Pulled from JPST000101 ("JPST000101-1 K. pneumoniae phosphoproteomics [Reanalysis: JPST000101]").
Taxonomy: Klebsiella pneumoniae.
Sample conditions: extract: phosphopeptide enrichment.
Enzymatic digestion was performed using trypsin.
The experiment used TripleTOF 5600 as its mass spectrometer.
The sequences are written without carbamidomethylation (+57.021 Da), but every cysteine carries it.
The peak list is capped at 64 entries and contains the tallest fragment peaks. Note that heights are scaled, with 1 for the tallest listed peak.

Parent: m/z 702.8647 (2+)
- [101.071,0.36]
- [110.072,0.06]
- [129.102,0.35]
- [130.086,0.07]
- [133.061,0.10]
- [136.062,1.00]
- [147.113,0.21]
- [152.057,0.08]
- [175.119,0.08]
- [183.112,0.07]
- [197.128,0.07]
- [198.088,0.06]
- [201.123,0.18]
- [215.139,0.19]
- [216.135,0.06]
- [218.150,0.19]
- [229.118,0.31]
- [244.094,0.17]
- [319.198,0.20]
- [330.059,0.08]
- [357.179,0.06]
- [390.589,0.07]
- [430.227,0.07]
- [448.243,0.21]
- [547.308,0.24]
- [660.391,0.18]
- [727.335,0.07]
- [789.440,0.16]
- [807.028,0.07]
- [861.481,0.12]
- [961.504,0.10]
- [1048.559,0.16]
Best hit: IDQSTAEIVETAK
Conf.: 99%
Calculated mass: 1403.7144 Da | Error: +0.3 ppm | Cleavages seen: 9 of 12 | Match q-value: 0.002 | Protein match: Small ribosomal subunit protein uS10 (rpsJ, A6TEX3) | Neutral mass: 1403.715 Da | Termini: one end was not made by the enzyme
Ion assignments: Imm-Q = 101.071, y1-H2O = 129.102, b2 = 229.118, y5 = 547.308, y1 = 147.113, y4 = 448.243, y3 = 319.198, y2 = 218.150, a2 = 201.123, y6 = 660.391, int(DQ) = 244.094, y7 = 789.440, y10 = 1048.559, y4-H2O = 430.227, y1-NH3 = 130.086, b7-H2O = 727.335, b3 = 357.179